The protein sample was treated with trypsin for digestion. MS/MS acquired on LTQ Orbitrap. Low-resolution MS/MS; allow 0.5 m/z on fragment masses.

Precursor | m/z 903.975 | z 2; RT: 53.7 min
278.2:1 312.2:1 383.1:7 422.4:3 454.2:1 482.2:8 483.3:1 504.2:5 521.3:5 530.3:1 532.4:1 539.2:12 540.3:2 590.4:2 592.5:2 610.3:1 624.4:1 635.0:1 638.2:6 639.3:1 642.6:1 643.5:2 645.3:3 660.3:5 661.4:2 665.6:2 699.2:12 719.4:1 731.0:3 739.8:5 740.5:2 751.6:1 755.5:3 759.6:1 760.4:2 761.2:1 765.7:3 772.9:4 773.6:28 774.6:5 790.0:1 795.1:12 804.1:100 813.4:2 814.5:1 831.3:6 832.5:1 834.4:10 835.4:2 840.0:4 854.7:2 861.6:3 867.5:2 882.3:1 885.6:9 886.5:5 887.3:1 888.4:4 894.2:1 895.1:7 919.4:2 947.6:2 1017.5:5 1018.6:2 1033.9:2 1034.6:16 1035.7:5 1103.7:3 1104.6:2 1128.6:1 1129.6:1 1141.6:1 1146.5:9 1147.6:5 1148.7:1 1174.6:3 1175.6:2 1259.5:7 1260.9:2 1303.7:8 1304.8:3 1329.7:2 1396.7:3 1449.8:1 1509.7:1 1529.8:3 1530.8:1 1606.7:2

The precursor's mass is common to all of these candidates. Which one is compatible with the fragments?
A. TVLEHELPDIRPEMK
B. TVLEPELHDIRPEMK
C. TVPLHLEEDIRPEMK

The answer is C, TVPLHLEEDIRPEMK.

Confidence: 99%
Fragment ions:
383.1 a4
504.2 y4
660.3 y5
699.2 y11 2+
773.6 y6
774.6 y6 M+1
795.1 y13-H2O 2+
804.1 y13 2+
888.4 y7
895.1 prec-H2O 2+
1017.5 y8
1018.6 y8 M+1
1034.6 b9
1035.7 b9 M+1
1146.5 y9
1147.6 b10
1148.7 b10 M+1
1259.5 y10
1303.7 b11
1304.8 b11 M+1
1396.7 y11
1529.8 b13
1530.8 b13 M+1
1606.7 y13